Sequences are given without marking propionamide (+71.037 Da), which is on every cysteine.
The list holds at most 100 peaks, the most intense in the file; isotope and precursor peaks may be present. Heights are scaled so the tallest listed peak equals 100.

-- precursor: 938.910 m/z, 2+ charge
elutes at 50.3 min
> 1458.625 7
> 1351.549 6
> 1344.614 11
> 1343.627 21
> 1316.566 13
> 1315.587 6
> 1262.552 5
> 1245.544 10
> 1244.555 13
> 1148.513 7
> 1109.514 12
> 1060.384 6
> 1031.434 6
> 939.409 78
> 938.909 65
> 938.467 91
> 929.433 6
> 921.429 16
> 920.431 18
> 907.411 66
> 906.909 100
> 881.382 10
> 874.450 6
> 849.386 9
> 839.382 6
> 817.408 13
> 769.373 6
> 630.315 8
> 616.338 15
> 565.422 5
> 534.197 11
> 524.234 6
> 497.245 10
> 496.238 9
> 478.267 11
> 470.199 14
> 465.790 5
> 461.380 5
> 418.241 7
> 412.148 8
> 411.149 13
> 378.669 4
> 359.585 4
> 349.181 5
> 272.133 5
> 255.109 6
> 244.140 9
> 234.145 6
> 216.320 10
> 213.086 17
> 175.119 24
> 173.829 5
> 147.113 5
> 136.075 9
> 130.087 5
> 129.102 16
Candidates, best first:
  DRM(ox)DSFYESNPGLSSR - 99%
Mods: oxidation on M3
Explained intensity: 57%
Bonds covered: 9 of 15
Precursor neutral mass: 1875.805 Da
Interpreted peaks:
y1: 175.119
y3: 349.181
y6: 616.338
y8: 817.408
y10: 1109.514
y12: 1343.627
y13: 1458.625
y15++: 881.382
b2: 272.133
b4: 534.197
b8: 1060.384
y9-NH3: 929.433
y15-CH4SO++: 849.386
b2-NH3: 255.109
b4-CH4SO: 470.199
b12-CH4SO: 1351.549
a2: 244.140
parent-CH4SO++: 906.909
parent++: 938.909
imm(Y): 136.075
parent-CH4SO++ iso1: 907.411
parent++ iso1: 939.409

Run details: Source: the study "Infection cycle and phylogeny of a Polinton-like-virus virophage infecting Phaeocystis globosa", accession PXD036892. Recorded for this sample: method: Q Exactive HF. For digestion, trypsin was used. Fragmentation used: HCD.